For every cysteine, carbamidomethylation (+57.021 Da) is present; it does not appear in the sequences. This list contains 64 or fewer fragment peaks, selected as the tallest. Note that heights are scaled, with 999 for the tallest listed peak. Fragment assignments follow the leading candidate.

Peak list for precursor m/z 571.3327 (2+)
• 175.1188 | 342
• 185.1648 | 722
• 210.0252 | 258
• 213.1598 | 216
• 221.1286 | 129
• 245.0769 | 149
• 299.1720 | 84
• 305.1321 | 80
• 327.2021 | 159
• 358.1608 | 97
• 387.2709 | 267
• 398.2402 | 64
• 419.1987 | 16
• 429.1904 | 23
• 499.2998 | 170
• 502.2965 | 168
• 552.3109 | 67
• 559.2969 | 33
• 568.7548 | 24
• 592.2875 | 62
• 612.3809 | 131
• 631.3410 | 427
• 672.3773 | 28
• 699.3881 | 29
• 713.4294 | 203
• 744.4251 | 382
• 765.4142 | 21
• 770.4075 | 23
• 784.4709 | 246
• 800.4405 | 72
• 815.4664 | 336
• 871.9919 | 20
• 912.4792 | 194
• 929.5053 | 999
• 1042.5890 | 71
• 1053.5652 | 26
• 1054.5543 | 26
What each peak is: y1 = 175.1188 | a2 = 185.1648 | b2 = 213.1598 | internal ED = 245.0769 | internal INA = 299.1720 | b3 = 327.2021 | internal IED = 358.1608 | y3 = 387.2709 | b4 = 398.2402 | y4 = 502.2965 | y5 = 631.3410 | y6 = 744.4251 | y7 = 815.4664 | y8-17 = 912.4792 | y8 = 929.5053 | y9 = 1042.5890
Proposed sequence: VINAIEDVIR
Estimated confidence: high
Mods: none
Calculated mass: 1140.6503 Da
Precursor error: +0.5 ppm
Matched intensity: 74%
Measured neutral mass: 1140.651 Da
Residues the ladder does not order: V8-I9

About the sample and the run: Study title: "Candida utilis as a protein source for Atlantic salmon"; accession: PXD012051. Species sampled: Salmo salar. Recorded for this sample: material: blood plasma. enzyme=trypsin. Acquisition instrument: Q Exactive.